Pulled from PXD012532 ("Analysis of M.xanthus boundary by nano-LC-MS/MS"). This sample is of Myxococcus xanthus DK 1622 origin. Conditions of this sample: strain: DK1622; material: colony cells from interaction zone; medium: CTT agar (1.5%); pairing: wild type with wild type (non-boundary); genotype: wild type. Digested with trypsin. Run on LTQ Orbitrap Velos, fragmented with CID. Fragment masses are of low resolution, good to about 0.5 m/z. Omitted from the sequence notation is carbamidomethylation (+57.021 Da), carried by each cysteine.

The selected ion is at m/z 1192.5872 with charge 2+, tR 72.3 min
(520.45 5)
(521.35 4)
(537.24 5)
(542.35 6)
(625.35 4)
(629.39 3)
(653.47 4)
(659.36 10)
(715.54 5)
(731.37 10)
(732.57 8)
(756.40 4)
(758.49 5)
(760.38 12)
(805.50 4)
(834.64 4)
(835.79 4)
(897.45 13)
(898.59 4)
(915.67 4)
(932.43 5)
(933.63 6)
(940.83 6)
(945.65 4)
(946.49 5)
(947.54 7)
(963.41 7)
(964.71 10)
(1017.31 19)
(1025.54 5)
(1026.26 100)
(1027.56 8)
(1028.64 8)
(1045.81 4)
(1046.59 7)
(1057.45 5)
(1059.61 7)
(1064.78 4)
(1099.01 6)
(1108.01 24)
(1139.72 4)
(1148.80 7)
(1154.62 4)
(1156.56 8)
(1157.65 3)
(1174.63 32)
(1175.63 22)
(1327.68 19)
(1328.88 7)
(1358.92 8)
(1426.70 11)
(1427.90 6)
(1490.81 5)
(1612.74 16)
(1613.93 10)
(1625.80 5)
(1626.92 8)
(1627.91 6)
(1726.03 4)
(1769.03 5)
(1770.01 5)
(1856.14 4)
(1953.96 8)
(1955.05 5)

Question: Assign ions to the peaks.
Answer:
| m/z | ion |
|---|---|
| 659.36 | y6 |
| 760.38 | y7 |
| 897.45 | y8 |
| 1139.72 | y10 |
| 1327.68 | y12 |
| 1426.70 | y13 |
| 1612.74 | y15 |
| 1026.26 | y20²⁺ |
| 1108.01 | y21²⁺ |
| 1057.45 | b11 |
| 898.59 | y8 13C |
| 1328.88 | y12 13C |
| 1427.90 | y13 13C |
| 1613.93 | y15 13C |

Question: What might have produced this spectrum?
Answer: AVYPGQGVGEVMGIEHTEVAGQR
Reliability: very strong
Lower-ranked matches: none close

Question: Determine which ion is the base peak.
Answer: The ion at m/z 1026.26 is y20²⁺, corresponding to the last 20 residues (PGQGVGEVMGIEHTEVAGQR), charge 2+.